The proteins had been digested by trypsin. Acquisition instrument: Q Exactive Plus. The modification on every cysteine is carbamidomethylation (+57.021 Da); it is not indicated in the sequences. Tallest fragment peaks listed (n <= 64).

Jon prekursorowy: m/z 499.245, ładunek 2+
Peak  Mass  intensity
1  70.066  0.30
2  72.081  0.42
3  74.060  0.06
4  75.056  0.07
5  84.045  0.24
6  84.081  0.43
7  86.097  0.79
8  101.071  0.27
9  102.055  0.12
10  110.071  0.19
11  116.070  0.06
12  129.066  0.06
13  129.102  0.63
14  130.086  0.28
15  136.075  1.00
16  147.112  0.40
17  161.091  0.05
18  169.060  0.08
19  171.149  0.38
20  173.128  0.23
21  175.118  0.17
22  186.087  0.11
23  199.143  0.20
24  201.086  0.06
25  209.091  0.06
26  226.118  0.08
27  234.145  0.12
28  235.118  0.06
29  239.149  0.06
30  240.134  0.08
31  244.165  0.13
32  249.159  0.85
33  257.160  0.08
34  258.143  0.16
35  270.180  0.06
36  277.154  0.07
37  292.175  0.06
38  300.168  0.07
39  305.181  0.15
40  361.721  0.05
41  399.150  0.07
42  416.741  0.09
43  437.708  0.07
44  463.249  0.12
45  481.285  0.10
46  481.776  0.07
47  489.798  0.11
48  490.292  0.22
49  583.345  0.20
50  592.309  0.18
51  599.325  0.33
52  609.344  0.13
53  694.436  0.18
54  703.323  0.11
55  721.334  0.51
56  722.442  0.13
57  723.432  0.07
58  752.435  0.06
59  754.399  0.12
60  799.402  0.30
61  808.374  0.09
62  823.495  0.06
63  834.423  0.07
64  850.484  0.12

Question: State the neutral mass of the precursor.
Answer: Neutral mass: 996.475 Da; formula: (m/z − 1.00728) × 2.

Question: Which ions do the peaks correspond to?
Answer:
ion	m/z
y1	147.11
y2	234.15
y3	305.18
y5	463.25
y7	721.33
y8	834.42
b2	277.15
y1-H2O	129.10
y1-NH3	130.09
y7-H2O	703.32
a2	249.16
imm(E-H2O)	84.05
imm(K-NH3)	84.08
imm(L/I)	86.10
imm(E)	102.06
imm(Y)	136.08

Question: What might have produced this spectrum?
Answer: YIEESAASK
Probability: 99%
Alternatives: -

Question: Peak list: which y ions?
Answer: y1, y2, y3, y5, y7 and y8.

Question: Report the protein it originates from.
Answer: Mitochondrial proton/calcium exchanger protein (Letm1, Q9Z2I0), residues 597 to 605.

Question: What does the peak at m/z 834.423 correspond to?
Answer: m/z 834.423: y8, the last 8 residues (IEESAASK), charge 1+.